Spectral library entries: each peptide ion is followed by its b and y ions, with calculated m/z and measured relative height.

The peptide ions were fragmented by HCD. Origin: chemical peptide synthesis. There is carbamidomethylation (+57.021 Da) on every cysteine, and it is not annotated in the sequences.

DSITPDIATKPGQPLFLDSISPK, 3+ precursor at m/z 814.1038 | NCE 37
1698.943  2 "y16"
1627.905  4 "y15"
1526.858  5 "y14"
1398.763  84 "y13"
1301.710  9 "y12"
1244.688  1 "y11"
1119.623  4 "y21 2+"
1116.630  54 "y10"
1019.577  9 "y9"
1012.557  9 "y19 2+"
964.030  4 "y18 2+"
955.499  9 "b18 2+"
906.493  36 "y8"
849.975  9 "y16 2+"
814.456  11 "y15 2+"
763.932  12 "y14 2+"
759.425  23 "y7"
699.885  5 "y13 2+"
646.341  26 "y6"
558.819  5 "y10 2+"
531.314  41 "y5"
444.282  5 "y4"
417.198  64 "b4"
331.198  72 "y3"
316.150  41 "b3"
244.166  100 "y2"
203.066  41 "b2"
147.113  23 "y1"

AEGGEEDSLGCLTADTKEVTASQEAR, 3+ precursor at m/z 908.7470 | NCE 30
1619.823  3 "y15"
1506.740  11 "y14"
1405.692  12 "y13"
1334.655  13 "y12"
1262.577  32 "y24 2+"
1234.066  8 "y23 2+"
1219.628  21 "y11"
1205.556  7 "y22 2+"
1141.034  32 "y21 2+"
1118.580  9 "y10"
1076.513  38 "y20 2+"
1019.000  44 "y19 2+"
990.485  36 "y9"
975.483  31 "y18 2+"
918.941  100 "y17 2+"
890.431  21 "y16 2+"
861.442  25 "y8"
810.415  17 "y15 2+"
775.274  3 "b8"
762.374  51 "y7"
753.873  21 "y14 2+"
703.350  16 "y13 2+"
688.242  6 "b7"
667.831  6 "y12 2+"
661.326  18 "y6"
610.318  18 "y11 2+"
590.289  17 "y5"
573.215  4 "b6"
559.794  6 "y10 2+"
503.257  5 "y4"
444.173  10 "b5"
375.199  4 "y3"
315.130  8 "b4"
258.108  12 "b3"
246.156  12 "y2"
201.087  40 "b2"
175.119  6 "y1"

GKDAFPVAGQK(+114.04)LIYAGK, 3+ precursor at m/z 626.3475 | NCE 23
1358.779  5 "y12"
1162.658  11 "y10"
1091.621  15 "y9"
971.495  6 "b10"
906.541  14 "y7"
846.459  68 "y15 2+"
843.436  5 "b9"
837.454  14 "b15 2+"
801.936  10 "b14 2+"
788.946  18 "y14 2+"
786.414  21 "b8"
753.427  24 "y13 2+"
720.404  19 "b13 2+"
715.377  16 "b7"
679.893  100 "y12 2+"
664.403  24 "y6"
663.862  10 "b12 2+"
631.367  3 "y11 2+"
616.309  5 "b6"
607.320  24 "b11 2+"
581.833  22 "y10 2+"
551.319  18 "y5"
546.314  24 "y9 2+"
519.256  34 "b5"
517.803  6 "y8 2+"
453.774  10 "y7 2+"
438.235  27 "y4"
393.711  5 "b8 2+"
372.188  7 "b4"
358.192  2 "b7 2+"
308.658  8 "b6 2+"
301.151  8 "b3"
275.171  14 "y3"
204.134  13 "y2"
186.124  29 "b2"
147.113  4 "y1"

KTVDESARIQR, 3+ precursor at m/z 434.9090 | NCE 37
974.501  4 "y8"
859.474  3 "y7"
660.320  2 "b6"
587.812  100 "y10 2+"
537.289  49 "y9 2+"
487.754  29 "y8 2+"
444.233  3 "b8 2+"
430.241  67 "y7 2+"
416.262  13 "y3"
365.720  22 "y6 2+"
322.204  5 "y5 2+"
303.178  7 "y2"
175.119  49 "y1"

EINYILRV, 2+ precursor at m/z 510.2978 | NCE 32
902.509  2 "b7"
890.546  2 "y7"
777.462  100 "y6"
663.419  42 "y5"
520.240  1 "b4"
500.355  61 "y4"
387.271  48 "y3"
357.177  5 "b3"
274.187  16 "y2"
243.134  9 "b2"
118.086  1 "y1"

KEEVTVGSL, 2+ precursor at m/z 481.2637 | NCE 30
830.425  49 "b8"
743.393  44 "b7"
686.372  44 "b6"
587.304  34 "b5"
486.256  20 "b4"
476.271  5 "y5"
415.716  4 "b8 2+"
387.187  6 "b3"
375.224  6 "y4"
372.200  5 "b7 2+"
294.155  2 "b5 2+"
276.155  21 "y3"
258.145  60 "b2"
219.134  61 "y2"
132.102  100 "y1"

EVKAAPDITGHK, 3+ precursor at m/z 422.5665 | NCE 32
909.479  4 "y9"
838.442  3 "y8"
767.405  9 "y7"
711.367  14 "b7"
670.352  22 "y6"
596.340  2 "b6"
555.325  25 "y5"
519.291  4 "y10 2+"
499.287  25 "b5"
442.241  100 "y4"
428.250  16 "b4"
419.725  1 "y8 2+"
384.206  16 "y7 2+"
357.213  4 "b3"
341.193  36 "y3"
284.172  33 "y2"
278.166  4 "y5 2+"
229.118  3 "b2"
221.624  6 "y4 2+"
147.113  10 "y1"

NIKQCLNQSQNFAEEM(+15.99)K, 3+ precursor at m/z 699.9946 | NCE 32
1227.531  5 "y10"
1099.472  48 "y9"
1086.536  6 "b9"
1012.440  23 "y8"
999.504  12 "b8"
884.382  64 "y7"
871.445  29 "b7"
770.339  65 "y6"
757.403  50 "b6"
738.357  5 "b12 2+"
644.318  65 "b5"
623.271  100 "y5"
552.233  57 "y4"
543.772  8 "b9 2+"
500.256  22 "b8 2+"
484.288  43 "b4"
436.226  23 "b7 2+"
423.191  29 "y3"
356.229  32 "b3"
322.663  9 "b5 2+"
294.148  58 "y2"
228.134  11 "b2"
147.113  27 "y1"

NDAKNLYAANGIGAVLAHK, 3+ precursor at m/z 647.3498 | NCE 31
1132.538  7 "b11"
979.568  10 "y10"
961.474  10 "b9"
890.437  15 "b8"
865.525  15 "y9"
819.400  11 "b7"
808.504  12 "y8"
699.399  4 "y14 2+"
695.420  100 "y7"
656.336  17 "b6"
642.857  4 "y13 2+"
638.398  5 "y6"
567.361  16 "y5"
566.773  8 "b11 2+"
543.252  3 "b5"
525.806  4 "y11 2+"
490.288  5 "y10 2+"
481.241  4 "b9 2+"
468.293  15 "y4"
445.722  5 "b8 2+"
433.266  6 "y9 2+"
429.209  13 "b4"
410.203  3 "b7 2+"
404.756  6 "y8 2+"
355.209  13 "y3"
348.214  4 "y7 2+"
284.172  16 "y2"
147.113  15 "y1"

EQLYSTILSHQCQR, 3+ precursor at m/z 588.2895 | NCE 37
1392.669  2 "y11"
1229.606  12 "y10"
1142.573  8 "y9"
1041.526  15 "y8"
928.442  72 "y7"
815.358  100 "y6"
753.380  3 "y12 2+"
728.326  42 "y5"
696.838  13 "y11 2+"
615.306  28 "y10 2+"
591.267  40 "y4"
571.790  13 "y9 2+"
521.267  15 "y8 2+"
464.725  25 "y7 2+"
463.208  19 "y3"
408.182  22 "y6 2+"
371.193  5 "b3"
364.666  23 "y5 2+"
303.178  6 "y2"
258.108  26 "b2"
175.119  11 "y1"

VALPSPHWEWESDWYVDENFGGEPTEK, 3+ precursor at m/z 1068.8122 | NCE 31
1720.775  2 "b14"
1534.696  19 "b13"
1484.654  7 "y13"
1332.637  6 "b11"
1321.591  26 "y12"
1222.522  41 "y11"
1203.595  6 "b10"
1107.495  14 "y10"
1049.471  11 "b17 2+"
1017.515  8 "b9"
978.453  21 "y9"
942.423  2 "b15 2+"
888.473  4 "b8"
864.410  23 "y8"
860.891  4 "b14 2+"
767.852  3 "b13 2+"
717.341  41 "y7"
702.393  2 "b7"
660.320  13 "y6"
603.298  5 "y5"
474.256  100 "y4"
377.203  8 "y3"
284.197  10 "b3"
276.155  8 "y2"
171.113  27 "b2"
147.113  4 "y1"

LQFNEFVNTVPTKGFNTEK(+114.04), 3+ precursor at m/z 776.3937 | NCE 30
1449.733  10 "y12"
1335.690  6 "y11"
1234.643  11 "y10"
1135.574  100 "y9"
1093.531  6 "b9"
1043.516  14 "y17 2+"
1038.521  5 "y8"
937.474  8 "y7"
878.441  9 "b7"
848.439  6 "y14 2+"
809.379  8 "y6"
779.372  5 "b6"
752.357  6 "y5"
725.370  6 "y12 2+"
632.304  5 "b5"
605.289  8 "y4"
568.291  22 "y9 2+"
491.246  9 "y3"
390.198  8 "y2"
389.218  8 "b3"
261.156  55 "y1"
242.150  71 "b2"

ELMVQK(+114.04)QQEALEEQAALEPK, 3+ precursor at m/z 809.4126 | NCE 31
1583.791  5 "y14"
1455.733  6 "y13"
1327.674  12 "y12"
1299.636  3 "b10"
1198.631  24 "y11"
1127.594  32 "y10"
1099.556  2 "b8"
1092.552  6 "y18 2+"
1027.515  8 "b17 2+"
1027.032  9 "y17 2+"
1014.510  57 "y9"
977.497  8 "y16 2+"
971.498  5 "b7"
935.454  2 "b15 2+"
913.468  13 "y15 2+"
885.468  47 "y8"
843.439  6 "b6"
756.425  26 "y7"
728.370  3 "y13 2+"
650.322  4 "b10 2+"
628.366  30 "y6"
614.803  2 "b9 2+"
601.301  12 "b5"
557.329  23 "y5"
550.282  2 "b8 2+"
486.292  17 "y4"
473.243  10 "b4"
374.174  39 "b3"
373.208  23 "y3"
244.166  100 "y2"
243.134  85 "b2"
147.113  8 "y1"